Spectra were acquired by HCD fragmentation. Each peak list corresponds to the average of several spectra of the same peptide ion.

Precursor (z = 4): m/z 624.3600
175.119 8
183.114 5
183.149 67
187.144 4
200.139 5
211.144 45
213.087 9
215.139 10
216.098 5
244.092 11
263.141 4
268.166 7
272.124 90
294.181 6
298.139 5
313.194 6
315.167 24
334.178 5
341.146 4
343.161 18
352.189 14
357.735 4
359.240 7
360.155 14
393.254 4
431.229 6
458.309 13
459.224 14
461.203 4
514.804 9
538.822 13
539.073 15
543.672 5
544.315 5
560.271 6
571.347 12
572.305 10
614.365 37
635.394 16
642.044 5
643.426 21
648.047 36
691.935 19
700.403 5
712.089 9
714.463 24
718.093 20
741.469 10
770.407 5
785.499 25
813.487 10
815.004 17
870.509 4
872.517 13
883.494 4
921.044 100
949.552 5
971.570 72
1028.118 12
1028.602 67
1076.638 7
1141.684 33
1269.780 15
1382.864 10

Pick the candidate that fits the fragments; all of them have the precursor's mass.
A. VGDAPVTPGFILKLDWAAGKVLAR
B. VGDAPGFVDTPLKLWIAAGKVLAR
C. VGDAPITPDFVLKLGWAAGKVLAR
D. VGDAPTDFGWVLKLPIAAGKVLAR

VGDAPITPDFVLKLGWAAGKVLAR, candidate C. b and y ions with a match: 15 for A, 14 for B, 29 for C and 14 for D.

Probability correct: 99%
Labelled peaks: 175.119 is y1, 183.149 is internal PI-CO, 187.144 is internal IT-CO, 211.144 is internal PI, 213.087 is internal PD, 215.139 is internal IT, 244.092 is internal GDA, 272.124 is b3, 315.167 is a4, 341.146 is internal GDAP, 343.161 is b4, 357.735 is y7^2, 359.240 is y3, 360.155 is internal PDF, 393.254 is y8^2, 458.309 is y4, 459.224 is internal PDFV, 461.203 is internal TPDF, 514.804 is y10^2, 543.672 is y15^3, 571.347 is y11^2, 572.305 is internal PDFVL, 614.365 is y17^3, 635.394 is y12^2, 643.426 is y6, 648.047 is y18^3, 691.935 is y13^2, 700.403 is internal PDFVLK, 714.463 is y7, 718.093 is y20^3, 741.469 is y14^2, 785.499 is y8, 815.004 is y15^2, 872.517 is y16^2, 921.044 is y17^2, 971.570 is y9, 1028.118 is y19^2, 1028.602 is y10, 1076.638 is y20^2, 1141.684 is y11, 1269.780 is y12, 1382.864 is y13